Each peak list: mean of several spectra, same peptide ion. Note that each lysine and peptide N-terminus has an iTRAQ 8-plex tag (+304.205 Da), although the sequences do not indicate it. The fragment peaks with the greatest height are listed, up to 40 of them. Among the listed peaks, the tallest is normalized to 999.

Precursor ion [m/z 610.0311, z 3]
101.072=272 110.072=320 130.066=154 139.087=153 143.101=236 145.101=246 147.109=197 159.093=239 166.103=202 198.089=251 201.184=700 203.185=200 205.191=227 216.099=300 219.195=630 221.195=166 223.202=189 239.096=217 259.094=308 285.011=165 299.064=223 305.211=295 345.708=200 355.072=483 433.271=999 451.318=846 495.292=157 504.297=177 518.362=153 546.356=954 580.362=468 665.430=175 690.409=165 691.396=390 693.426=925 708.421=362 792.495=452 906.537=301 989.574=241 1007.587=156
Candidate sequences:
1. QLFVNTLQEK: near certain, 99%
Molecular formula: C69[13C]14H138N20[15N]2O23; Calculated monoisotopic mass: 1827.0716 Da; Explained intensity: 59%; Backbone bonds with an ion: 9 of 9
Ion assignments: 101.072: Imm-Q, 198.089: int NT-H2O, 216.099: int NT, 305.211: intact tag, 345.708: y(3)-H2O 2+, 433.271: b(1), 451.318: y(1), 518.362: a(2), 546.356: b(2), 580.362: y(2), 665.430: a(3), 690.409: y(3)-H2O, 691.396: y(3)-NH3, 693.426: b(3), 708.421: y(3), 792.495: b(4), 906.537: b(5), 989.574: b(6)-H2O, 1007.587: b(6)

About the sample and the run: The biological source of the sample is Escherichia coli. Acquired with HCD fragmentation.